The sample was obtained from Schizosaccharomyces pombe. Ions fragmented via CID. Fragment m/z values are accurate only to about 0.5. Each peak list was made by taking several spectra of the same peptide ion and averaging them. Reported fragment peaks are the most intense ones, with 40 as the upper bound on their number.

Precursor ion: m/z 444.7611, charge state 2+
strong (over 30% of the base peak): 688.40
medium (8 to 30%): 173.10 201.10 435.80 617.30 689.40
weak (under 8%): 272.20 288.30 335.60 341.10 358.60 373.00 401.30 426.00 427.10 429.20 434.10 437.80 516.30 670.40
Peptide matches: {"TVATDILR": "very high, 99%"}
Modifications: none; Molecular formula: C38H69N11O13; Monoisotopic mass: 887.5076 Da; Intensity explained: 90%; From protein: Probable importin subunit beta-4 (kap123, O60100); Residues: 756-763; Stretches of unproven order: T1-V2, I6-R8
Explained peaks:
mz,ion
401.30,y3
516.30,y4
617.30,y5
688.40,y6
201.10,b2
272.20,b3
670.40,y6-H2O
173.10,a2
435.80,p-H2O^2
689.40,y6 isotope